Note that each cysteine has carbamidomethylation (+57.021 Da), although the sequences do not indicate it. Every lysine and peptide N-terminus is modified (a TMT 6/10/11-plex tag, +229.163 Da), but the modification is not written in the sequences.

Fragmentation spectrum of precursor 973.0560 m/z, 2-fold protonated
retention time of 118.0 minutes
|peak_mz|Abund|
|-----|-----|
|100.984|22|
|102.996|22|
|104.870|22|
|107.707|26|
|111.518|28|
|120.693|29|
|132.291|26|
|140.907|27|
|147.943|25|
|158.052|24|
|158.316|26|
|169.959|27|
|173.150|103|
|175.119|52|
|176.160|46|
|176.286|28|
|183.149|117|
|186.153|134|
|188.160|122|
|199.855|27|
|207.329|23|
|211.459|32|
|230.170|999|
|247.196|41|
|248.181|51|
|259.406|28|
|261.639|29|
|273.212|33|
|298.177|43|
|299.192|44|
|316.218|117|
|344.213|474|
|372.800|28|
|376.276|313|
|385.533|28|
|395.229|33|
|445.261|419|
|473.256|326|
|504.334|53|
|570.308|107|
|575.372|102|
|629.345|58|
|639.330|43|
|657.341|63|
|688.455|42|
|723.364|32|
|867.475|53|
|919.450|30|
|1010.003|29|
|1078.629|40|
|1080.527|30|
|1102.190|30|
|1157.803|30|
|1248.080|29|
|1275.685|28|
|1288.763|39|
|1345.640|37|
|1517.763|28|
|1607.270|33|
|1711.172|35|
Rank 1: NEPSPISTTTLAQK
Confidence in the match: secure
Modified residues: only the fixed ones
Elemental formula: C79[13C]8H147N19[15N]2O28
Error: +2.1 ppm
Matched intensity: 67%
Cleavages seen: 9 of 13
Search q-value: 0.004
Residues whose order the peaks leave open: P5-I6, S7-T10
Ion assignments: 230.17 tag ion; 298.18 internal SPI; 316.22 a1; 344.21 b1; 376.28 y1; 395.23 internal PSPI; 445.26 a2; 473.26 b2; 504.33 y2; 570.31 b3; 575.37 y3; 629.35 a4; 639.33 b4-H2O; 657.34 b4; 688.46 y4; 867.48 b6; 1078.63 y8; 1288.76 y10

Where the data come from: The sample comes from Emiliania huxleyi. The protease used was trypsin. Measured on Q Exactive HF (HCD).